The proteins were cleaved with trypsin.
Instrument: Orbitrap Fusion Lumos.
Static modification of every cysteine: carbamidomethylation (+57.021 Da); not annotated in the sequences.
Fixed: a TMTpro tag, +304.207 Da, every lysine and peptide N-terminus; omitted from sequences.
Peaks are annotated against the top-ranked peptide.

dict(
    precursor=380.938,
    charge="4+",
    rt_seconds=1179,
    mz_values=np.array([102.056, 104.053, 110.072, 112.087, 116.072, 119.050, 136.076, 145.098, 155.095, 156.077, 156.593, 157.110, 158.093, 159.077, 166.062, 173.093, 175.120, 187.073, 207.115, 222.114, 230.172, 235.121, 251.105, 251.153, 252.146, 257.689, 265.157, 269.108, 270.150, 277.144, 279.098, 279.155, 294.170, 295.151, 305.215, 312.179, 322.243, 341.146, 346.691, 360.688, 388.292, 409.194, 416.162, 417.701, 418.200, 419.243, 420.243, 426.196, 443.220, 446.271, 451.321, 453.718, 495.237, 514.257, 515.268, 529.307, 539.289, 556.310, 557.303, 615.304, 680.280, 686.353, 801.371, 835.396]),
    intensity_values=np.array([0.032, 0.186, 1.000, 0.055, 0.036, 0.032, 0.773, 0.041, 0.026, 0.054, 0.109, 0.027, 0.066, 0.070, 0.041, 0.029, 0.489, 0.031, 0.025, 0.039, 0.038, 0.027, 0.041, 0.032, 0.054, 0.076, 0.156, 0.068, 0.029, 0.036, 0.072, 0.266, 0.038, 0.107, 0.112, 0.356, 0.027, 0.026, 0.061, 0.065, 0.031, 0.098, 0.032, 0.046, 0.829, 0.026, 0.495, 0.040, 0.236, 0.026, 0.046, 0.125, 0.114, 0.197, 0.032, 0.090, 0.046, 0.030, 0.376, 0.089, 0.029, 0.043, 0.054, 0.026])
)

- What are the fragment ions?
  y1 175.120
y2 312.179
y2++ 156.593
y3 443.220
y3++ 222.114
y4 514.257
y5 615.304
y7 801.371
b1 420.243
b2 557.303
b2++ 279.155
b3++ 360.688
b4 835.396
b4++ 418.200
b5++ 453.718
y1-H2O 157.110
y1-NH3 158.093
y2-H2O 294.170
y2-NH3 295.151
y3-NH3 426.196
b2-H2O 539.289
b2-H2O++ 270.150
b4-H2O++ 409.194
b6-H2O++ 495.237
a2 529.307
int. AT-CO 145.098
int. DA-CO 159.077
int. AT 173.093
int. DA 187.073
int. YD-CO 251.105
int. MH 269.108
int. YD 279.098
immonium M 104.053
immonium H 110.072
immonium R-NH3 112.087
immonium Y 136.076
intact tag 305.215

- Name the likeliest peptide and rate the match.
  DHYDATAMHR
Assignment confidence: secure, 99%

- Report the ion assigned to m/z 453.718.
  The peak at m/z 453.718 comes from b5++, that is, the first 5 residues (DHYDA), charge 2+.

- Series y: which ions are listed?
  y1, y2, y3, y4, y5 and y7.

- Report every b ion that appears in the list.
  b1, b2, b3, b4 and b5.

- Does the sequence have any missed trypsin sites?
  None present.